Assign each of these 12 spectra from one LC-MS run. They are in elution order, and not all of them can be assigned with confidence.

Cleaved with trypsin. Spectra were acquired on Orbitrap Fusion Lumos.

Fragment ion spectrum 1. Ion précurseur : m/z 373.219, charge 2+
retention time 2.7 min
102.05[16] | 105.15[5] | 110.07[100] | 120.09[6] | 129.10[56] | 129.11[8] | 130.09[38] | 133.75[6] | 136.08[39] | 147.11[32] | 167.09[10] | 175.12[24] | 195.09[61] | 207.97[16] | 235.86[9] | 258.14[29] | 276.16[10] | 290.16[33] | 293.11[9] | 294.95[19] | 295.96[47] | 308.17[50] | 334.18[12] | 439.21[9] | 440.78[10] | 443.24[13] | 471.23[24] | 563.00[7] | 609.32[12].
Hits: none found

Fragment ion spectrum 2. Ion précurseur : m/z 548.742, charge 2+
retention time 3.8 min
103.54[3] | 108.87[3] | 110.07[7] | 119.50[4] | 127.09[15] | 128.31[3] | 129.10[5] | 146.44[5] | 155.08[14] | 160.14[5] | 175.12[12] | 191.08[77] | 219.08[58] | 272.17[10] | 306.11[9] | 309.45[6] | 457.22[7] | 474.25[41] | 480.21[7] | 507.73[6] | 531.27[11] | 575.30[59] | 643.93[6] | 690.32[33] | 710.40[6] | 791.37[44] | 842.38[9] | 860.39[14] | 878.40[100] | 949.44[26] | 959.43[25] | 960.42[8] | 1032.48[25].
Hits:
1. M(+15.99)ASTDTPMAR 0.99
Mods: oxidation on M1
Annotation:
y1 175.12
y4 474.25
y5 575.30
y6 690.32
y7 791.37
y8 878.40
y9 949.44
b2 219.08
b3 306.11
y4-NH3 457.22
y8-H2O 860.39
b2-CH4SO 155.08
a2 191.08

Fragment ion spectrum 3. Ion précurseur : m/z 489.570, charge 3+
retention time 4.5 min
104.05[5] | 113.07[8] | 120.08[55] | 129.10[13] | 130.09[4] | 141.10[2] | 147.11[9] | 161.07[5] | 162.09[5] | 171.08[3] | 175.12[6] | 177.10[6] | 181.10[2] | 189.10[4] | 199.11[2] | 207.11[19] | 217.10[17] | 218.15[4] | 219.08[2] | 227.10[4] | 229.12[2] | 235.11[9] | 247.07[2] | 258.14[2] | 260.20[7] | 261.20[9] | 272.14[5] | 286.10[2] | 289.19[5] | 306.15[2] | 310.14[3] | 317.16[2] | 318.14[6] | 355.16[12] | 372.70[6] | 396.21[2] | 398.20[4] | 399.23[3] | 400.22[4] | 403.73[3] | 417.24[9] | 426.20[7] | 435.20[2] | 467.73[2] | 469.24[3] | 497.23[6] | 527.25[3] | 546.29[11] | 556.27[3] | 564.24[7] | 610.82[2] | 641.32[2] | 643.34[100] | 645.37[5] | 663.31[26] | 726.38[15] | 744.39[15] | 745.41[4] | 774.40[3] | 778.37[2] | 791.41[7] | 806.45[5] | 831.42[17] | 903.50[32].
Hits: not identified

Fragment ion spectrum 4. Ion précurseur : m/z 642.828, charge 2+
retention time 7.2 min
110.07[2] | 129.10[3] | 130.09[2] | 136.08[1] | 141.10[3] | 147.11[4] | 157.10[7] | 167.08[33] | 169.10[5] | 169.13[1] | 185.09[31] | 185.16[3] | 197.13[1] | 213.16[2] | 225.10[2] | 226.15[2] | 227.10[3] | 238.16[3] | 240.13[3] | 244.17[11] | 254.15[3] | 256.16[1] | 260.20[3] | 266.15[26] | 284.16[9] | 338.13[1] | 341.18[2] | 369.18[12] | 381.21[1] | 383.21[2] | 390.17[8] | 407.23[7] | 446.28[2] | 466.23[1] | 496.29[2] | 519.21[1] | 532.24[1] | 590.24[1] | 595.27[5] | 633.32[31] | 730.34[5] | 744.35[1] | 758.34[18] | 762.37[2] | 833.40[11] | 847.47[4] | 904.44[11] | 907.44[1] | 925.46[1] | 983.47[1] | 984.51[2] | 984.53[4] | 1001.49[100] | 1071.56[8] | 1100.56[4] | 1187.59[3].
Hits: unassigned

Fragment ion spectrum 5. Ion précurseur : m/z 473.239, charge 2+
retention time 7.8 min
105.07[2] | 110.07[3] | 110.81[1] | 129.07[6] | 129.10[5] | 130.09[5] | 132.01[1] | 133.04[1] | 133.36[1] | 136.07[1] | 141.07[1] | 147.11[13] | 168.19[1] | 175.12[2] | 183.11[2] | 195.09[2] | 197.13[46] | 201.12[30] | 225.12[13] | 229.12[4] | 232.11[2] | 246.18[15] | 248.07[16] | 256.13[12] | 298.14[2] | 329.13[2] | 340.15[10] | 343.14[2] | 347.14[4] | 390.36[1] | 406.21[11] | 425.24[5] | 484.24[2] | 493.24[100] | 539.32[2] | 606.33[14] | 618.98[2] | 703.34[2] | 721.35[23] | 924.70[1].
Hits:
1. (-17.03)-QIDLVSC(+57.02)K 0.70
Annotation:
y1 147.11
y4 493.24
y5 606.33
y6 721.35
b2 225.12
b3 340.15
y1-H2O 129.10
y1-NH3 130.09
y6-H2O 703.34
a2 197.13
int. ID-CO 201.12
int. ID 229.12
int. SC(+57.02) 248.07
int. VSC(+57.02)-H2O 329.13
int. VSC(+57.02) 347.14
C(cam) immonium 133.04

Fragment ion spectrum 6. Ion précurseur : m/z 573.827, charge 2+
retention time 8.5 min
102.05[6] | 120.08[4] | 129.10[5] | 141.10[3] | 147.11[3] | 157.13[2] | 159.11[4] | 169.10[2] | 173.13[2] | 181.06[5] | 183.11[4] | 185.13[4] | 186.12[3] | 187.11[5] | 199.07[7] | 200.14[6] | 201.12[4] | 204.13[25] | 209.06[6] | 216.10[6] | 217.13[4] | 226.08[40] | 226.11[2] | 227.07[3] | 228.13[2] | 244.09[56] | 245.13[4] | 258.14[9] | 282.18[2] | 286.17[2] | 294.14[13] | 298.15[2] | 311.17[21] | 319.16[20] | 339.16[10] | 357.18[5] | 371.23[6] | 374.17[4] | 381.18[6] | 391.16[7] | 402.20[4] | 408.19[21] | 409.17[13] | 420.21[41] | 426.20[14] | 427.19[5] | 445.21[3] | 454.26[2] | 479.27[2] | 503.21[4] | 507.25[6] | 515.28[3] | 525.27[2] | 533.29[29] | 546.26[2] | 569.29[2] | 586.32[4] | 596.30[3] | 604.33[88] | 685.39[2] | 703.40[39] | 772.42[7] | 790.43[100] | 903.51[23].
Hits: not identified

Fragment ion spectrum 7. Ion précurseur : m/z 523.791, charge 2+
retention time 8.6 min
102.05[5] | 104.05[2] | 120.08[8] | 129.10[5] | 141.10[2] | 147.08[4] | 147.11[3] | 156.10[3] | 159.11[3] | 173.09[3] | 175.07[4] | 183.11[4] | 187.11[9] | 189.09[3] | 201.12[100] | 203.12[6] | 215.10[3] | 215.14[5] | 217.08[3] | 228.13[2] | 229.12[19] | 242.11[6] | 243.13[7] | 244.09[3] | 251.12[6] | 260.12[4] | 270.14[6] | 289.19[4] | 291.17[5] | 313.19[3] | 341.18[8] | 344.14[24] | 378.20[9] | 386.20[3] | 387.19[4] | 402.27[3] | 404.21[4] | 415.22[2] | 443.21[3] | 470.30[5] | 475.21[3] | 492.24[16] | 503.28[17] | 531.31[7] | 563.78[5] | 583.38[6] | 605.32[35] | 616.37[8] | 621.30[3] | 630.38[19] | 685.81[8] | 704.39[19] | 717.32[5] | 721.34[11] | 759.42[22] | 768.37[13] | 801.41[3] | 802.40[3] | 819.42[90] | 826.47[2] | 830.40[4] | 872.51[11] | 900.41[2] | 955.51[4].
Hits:
1. SSLEVELAAK 0.95
Mods: none
Annotation:
y1 147.11
y3 289.19
y4 402.27
y5 531.31
y6 630.38
y7 759.42
y8 872.51
b2 175.07
y1-H2O 129.10
y2-NH3 201.12
b3-H2O 270.14
a2 147.08
E immonium 102.05

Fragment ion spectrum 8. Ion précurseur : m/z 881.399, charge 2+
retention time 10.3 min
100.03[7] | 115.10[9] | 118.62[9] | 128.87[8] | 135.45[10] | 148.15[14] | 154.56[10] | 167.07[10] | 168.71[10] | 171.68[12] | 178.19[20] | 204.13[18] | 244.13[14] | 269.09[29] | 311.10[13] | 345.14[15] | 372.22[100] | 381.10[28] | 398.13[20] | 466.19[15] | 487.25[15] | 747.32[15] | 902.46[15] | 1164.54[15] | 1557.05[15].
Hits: not identified

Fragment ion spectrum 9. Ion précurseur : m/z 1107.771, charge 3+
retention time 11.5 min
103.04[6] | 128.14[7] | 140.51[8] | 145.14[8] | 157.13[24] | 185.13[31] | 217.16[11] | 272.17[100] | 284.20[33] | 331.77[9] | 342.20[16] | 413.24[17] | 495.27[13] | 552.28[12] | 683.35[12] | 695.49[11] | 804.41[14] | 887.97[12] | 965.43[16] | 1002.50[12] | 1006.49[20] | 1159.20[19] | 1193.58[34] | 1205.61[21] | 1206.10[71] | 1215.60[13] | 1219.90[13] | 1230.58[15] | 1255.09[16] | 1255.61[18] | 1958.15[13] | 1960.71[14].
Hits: not identified

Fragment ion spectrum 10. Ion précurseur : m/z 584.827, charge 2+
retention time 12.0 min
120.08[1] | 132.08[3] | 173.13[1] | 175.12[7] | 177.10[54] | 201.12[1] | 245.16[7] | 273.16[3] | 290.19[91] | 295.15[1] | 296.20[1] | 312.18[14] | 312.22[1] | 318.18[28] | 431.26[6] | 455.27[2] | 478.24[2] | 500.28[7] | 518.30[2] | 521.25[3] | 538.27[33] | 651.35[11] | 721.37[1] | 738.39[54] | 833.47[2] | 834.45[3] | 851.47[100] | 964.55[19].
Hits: no peptide assigned

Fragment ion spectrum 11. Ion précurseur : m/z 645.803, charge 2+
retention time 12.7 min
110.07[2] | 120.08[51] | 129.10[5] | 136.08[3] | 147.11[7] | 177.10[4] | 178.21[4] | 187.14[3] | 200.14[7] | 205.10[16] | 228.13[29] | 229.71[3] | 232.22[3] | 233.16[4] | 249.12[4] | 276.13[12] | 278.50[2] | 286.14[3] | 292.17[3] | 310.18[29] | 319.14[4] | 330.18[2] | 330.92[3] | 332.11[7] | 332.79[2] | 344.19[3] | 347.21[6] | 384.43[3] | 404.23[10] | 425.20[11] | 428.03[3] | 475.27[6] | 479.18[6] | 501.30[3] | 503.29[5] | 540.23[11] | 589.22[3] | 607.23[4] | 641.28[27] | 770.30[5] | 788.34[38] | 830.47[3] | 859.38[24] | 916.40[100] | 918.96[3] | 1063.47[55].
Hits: unknown

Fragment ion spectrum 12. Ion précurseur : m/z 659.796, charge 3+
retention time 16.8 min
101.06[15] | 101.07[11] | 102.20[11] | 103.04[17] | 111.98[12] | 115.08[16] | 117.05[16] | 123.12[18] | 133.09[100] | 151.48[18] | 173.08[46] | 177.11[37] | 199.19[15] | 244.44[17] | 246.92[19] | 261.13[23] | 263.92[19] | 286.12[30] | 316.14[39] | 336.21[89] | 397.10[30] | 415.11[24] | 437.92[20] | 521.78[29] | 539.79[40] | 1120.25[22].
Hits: no reliable match